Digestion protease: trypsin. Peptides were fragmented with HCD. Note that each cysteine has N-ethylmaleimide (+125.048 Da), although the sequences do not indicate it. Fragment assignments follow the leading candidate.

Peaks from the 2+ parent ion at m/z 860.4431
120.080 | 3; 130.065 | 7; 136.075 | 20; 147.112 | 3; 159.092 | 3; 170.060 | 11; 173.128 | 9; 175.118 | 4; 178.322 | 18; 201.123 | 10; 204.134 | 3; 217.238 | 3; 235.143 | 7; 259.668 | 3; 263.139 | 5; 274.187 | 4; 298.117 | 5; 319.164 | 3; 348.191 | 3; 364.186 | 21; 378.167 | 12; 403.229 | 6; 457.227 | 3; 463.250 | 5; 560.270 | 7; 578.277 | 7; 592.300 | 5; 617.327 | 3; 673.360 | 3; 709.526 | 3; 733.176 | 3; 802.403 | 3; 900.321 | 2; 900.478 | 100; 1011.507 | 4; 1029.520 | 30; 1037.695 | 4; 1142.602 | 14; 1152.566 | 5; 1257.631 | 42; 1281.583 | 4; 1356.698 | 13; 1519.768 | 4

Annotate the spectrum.
175.118 (y1 +R); 274.187 (y2 +V); 403.229 (y3 +E); 617.327 (y5 +VD); 900.478 (y8 +PSV); 1029.520 (y9 +E); 1142.602 (y10 +L); 1257.631 (y11 +D); 1356.698 (y12 +V); 1519.768 (y13 +Y); 201.123 (b2 +SI); 364.186 (b3 +Y); 463.250 (b4 +V); 578.277 (b5 +D); 1011.507 (y9-H2O); 560.270 (b5-H2O); 673.360 (b6-H2O); 802.403 (b7-H2O); 173.128 (a2); 235.143 (int. YV-CO); 263.139 (int. YV); 378.167 (int. YVD); 457.227 (int. VDLE); 136.075 (imm Y)

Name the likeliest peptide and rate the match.
SIYVDLEPSVVDEVR
ID confidence: high, 99%

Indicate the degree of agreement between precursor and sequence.
Referenced to the computed m/z of 860.4436, the error is -0.6 ppm.